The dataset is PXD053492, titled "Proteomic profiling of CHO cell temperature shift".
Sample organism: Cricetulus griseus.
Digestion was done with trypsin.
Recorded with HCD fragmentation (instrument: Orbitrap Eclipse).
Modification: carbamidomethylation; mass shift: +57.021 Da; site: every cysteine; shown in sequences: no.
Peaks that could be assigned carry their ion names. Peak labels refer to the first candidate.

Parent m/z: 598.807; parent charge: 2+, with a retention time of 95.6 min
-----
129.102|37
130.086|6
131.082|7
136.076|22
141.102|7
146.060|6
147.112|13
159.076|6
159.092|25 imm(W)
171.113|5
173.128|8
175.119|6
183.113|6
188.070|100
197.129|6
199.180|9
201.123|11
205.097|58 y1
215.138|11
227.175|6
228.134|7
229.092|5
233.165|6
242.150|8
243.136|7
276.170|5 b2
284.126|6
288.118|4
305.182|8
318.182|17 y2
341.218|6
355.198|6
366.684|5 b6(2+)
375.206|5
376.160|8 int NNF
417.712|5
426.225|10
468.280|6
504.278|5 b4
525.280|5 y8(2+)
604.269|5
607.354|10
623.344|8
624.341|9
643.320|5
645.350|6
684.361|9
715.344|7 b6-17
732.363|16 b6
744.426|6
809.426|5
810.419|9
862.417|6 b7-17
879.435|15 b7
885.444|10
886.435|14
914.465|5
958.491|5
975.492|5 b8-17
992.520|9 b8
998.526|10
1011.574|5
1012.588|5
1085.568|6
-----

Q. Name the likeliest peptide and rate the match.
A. FKEVNNFLW (almost certain, 99%)